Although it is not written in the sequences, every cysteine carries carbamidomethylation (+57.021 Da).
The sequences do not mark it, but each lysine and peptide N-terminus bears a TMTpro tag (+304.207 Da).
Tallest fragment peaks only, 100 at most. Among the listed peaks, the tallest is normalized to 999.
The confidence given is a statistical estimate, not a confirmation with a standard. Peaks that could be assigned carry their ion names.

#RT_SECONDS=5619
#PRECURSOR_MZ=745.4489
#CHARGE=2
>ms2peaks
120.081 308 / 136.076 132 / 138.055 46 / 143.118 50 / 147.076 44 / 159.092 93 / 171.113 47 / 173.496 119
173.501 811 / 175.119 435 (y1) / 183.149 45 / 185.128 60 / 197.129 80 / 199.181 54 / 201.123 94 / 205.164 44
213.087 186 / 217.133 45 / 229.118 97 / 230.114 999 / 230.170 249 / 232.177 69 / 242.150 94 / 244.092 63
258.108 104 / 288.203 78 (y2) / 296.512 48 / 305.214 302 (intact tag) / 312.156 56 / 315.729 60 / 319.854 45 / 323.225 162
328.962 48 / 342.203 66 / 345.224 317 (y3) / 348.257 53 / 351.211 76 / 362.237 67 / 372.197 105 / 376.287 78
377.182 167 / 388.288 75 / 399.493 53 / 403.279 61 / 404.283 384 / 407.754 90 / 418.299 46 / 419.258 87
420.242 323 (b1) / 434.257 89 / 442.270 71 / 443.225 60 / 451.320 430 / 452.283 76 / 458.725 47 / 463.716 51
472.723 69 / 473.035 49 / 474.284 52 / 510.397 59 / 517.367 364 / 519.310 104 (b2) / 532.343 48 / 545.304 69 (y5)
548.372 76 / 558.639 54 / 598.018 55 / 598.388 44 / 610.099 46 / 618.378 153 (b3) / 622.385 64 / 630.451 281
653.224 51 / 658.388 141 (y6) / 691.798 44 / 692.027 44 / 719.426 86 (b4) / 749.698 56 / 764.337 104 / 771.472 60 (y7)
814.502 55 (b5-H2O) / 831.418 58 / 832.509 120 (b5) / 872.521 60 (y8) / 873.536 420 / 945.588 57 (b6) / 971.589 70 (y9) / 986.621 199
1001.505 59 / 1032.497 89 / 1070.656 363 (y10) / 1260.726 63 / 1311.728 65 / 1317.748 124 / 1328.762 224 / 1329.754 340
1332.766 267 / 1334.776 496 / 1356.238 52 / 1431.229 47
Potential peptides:
1. DVVTLLAEGLR: 99%
Calculated mass: 1488.8836 Da | Matched intensity: 21% | Cleavages seen: 9 of 10 | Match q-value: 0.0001 | Observed mass: 1488.883 Da

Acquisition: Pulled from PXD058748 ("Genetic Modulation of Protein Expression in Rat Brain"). The sample was taken from Rattus norvegicus. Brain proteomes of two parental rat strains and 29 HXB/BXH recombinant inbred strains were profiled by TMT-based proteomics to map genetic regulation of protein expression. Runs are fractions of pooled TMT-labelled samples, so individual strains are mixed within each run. Conditions of this sample: material: whole brain. Protease for the digest: trypsin. Instrument = Orbitrap Fusion; fragmentation = HCD.